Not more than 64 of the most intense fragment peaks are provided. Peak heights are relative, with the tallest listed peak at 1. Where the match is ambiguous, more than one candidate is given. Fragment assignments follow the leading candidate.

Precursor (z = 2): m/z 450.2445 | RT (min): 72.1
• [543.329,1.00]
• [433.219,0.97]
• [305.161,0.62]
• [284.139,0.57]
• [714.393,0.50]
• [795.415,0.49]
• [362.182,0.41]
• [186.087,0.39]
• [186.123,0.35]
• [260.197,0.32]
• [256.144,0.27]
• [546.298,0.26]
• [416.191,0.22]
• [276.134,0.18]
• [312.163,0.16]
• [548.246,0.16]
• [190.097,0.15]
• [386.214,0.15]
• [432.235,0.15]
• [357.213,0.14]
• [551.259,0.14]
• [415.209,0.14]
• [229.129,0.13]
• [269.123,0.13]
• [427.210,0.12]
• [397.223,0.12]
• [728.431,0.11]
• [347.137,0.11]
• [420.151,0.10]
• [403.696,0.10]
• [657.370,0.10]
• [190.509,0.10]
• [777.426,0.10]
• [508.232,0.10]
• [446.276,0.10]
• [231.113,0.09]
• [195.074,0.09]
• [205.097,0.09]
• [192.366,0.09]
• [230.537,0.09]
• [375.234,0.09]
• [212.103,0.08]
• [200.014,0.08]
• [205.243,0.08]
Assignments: {"260.197": "y2 +LK", "446.276": "y3 +W", "543.329": "y4 +P", "657.370": "y5 +N", "714.393": "y6 +G", "186.087": "b2 +NA", "269.123": "internal GNP", "397.223": "internal PWL"}
First choice: NAGNPWLK
ID confidence: 90%
Mods: none
Elemental formula: C41H62N12O11
Monoisotopic mass: 898.4661 Da
Mass error: +9.3 ppm
Matched intensity: 27%
Bonds covered: 5 of 7
Measured neutral mass: 898.474 Da
Residues the ladder does not order: N1-A2, L7-K8

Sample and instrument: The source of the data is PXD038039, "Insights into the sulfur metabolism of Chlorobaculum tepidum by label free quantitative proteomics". Material from Chlorobaculum tepidum TLS was analysed. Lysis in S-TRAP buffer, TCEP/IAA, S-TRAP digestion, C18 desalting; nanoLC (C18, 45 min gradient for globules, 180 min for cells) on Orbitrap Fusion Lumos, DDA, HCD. The protease here was trypsin. Fragment ions were generated by HCD.